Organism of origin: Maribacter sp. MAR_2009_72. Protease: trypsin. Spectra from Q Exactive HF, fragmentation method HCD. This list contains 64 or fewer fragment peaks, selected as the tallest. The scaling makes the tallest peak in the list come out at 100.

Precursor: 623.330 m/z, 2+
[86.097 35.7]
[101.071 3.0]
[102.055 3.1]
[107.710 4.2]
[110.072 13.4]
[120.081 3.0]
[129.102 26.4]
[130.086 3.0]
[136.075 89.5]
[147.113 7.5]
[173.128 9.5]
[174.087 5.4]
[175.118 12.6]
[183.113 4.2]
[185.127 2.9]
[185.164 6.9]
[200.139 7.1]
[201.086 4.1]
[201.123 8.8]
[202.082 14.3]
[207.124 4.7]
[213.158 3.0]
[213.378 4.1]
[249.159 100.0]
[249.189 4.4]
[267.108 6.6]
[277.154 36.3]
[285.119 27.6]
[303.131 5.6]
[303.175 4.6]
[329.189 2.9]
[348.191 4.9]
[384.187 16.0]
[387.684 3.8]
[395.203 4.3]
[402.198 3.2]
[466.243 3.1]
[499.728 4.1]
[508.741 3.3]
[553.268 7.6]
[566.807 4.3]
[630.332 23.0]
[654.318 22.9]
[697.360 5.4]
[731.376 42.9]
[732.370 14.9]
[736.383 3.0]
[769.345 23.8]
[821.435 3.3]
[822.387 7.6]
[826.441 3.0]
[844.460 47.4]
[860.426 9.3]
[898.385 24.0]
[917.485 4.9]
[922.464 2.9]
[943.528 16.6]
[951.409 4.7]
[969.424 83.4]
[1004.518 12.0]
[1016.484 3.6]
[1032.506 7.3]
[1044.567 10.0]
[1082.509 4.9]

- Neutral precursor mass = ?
  M = (m/z − 1.00728) × 2 = 1244.645 Da.

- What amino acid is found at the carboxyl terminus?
  That is arginine (R).

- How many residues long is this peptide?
  Residue count: 12.

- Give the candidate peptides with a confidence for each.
  NSTVLTGNNLGR
Assignment confidence: confident, 99%

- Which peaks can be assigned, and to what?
  86.097: Imm-L/I; 174.087: a2; 175.118: y1; 202.082: b2; 285.119: b3-H2O; 303.131: b3; 384.187: b4-H2O; 402.198: b4; 630.332: y6; 731.376: y7; 826.441: y8-H2O; 844.460: y8; 943.528: y9; 1044.567: y10